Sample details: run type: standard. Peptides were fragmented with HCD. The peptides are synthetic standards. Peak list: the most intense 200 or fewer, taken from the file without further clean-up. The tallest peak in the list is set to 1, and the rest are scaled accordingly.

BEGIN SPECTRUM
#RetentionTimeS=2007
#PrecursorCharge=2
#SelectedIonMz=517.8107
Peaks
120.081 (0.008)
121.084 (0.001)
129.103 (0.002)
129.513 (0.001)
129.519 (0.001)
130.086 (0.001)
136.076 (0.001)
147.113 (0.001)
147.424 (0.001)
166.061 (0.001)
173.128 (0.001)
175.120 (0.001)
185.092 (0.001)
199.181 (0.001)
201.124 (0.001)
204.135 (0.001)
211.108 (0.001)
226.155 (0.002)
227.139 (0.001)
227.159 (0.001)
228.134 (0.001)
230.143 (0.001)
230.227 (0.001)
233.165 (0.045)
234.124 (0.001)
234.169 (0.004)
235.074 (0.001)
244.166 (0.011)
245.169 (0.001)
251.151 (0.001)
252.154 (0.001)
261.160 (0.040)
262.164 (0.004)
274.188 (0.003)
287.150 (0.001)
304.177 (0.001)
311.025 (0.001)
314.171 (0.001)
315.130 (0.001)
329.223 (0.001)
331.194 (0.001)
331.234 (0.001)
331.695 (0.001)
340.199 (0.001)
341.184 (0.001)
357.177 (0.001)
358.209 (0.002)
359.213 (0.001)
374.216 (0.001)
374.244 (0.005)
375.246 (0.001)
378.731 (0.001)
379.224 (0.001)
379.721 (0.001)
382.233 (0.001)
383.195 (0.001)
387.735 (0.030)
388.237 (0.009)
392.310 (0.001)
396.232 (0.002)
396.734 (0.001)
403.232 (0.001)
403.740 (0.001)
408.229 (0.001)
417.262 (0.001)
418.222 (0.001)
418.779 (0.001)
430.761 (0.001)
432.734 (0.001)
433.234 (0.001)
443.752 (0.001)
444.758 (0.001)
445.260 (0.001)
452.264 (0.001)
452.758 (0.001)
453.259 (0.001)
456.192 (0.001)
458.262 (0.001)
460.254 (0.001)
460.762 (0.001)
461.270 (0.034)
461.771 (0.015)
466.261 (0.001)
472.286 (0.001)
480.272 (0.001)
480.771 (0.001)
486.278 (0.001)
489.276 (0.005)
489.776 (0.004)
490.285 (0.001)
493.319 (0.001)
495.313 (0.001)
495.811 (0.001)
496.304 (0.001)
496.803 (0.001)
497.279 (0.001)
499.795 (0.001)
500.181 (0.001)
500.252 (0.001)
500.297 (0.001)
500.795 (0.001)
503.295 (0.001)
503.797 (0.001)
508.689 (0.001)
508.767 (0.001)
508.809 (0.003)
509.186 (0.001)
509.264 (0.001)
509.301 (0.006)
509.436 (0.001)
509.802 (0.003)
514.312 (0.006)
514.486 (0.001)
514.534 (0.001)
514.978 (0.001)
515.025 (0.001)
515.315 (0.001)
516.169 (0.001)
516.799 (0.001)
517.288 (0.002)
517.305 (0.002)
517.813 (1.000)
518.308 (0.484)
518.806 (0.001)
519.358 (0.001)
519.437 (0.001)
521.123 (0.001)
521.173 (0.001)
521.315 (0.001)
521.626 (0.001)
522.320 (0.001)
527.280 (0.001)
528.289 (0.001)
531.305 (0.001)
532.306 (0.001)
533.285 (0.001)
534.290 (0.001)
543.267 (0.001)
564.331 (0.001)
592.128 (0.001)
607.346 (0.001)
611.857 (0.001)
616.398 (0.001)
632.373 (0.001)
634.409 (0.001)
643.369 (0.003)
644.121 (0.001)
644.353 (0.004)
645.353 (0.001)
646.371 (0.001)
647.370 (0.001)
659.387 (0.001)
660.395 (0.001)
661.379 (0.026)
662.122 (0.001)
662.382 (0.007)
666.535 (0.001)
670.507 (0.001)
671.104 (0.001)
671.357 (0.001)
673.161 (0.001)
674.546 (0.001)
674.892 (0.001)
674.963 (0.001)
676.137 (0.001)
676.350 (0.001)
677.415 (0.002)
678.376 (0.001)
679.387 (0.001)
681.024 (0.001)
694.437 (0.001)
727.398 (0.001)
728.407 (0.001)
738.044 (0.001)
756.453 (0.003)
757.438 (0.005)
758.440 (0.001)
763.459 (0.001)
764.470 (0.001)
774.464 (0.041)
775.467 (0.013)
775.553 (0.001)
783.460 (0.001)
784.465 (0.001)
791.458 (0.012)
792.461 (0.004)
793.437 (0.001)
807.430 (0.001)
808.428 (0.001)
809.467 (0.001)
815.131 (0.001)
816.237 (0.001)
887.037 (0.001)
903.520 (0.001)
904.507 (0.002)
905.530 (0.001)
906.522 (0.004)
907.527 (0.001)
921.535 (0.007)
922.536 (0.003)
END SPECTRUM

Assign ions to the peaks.
Imm-F: 120.081
Imm-F M+1: 121.084
y1-H2O: 129.103
y1-NH3: 130.086
y1: 147.113
y2-H2O: 226.155
y2-NH3: 227.139
y2-H2O M+1: 227.159
a2: 233.165
a2 M+1: 234.169
y2: 244.166
y2 M+1: 245.169
b2: 261.160
b2 M+1: 262.164
internal FR: 304.177
y5++: 331.194
y5++ M+1: 331.695
y3-H2O: 340.199
y3-NH3: 341.184
y3: 358.209
y3 M+1: 359.213
b3: 374.244
b3 M+1: 375.246
y6-NH3++: 379.224
y6++: 387.735
y6++ M+1: 388.237
b6++: 396.232
b6++ M+1: 396.734
internal FIF: 408.229
internal IFR: 417.262
internal FRN: 418.222
b7++: 444.758
b7++ M+1: 445.260
y7-NH3++: 452.758
y7-NH3++ M+1: 453.259
y7++: 461.270
y7++ M+1: 461.771
a4: 493.319
y4-H2O: 496.304
y4-NH3: 497.279
prec-H2O++: 508.809
prec-NH3++: 509.301
prec-NH3++ M+1: 509.802
y4: 514.312
prec++: 517.813
b4: 521.315
internal IFRN: 531.305
internal IFRN M+1: 532.306
internal FIFR: 564.331
y5-NH3: 644.353
y5-NH3 M+1: 645.353
y5: 661.379
y5 M+1: 662.382
b5: 677.415
y6-NH3: 757.438
y6-NH3 M+1: 758.440
a6: 763.459
y6: 774.464
y6 M+1: 775.467
b6: 791.458
b6 M+1: 792.461
y7-NH3: 904.507
y7: 921.535
y7 M+1: 922.536

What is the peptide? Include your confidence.
LFIFRNPK
ID confidence: 0.99
Probably mixed in: INEAFEALK [z=2] - b2 228.134, y3 331.234, b3 357.177, y5 607.346, y7 807.430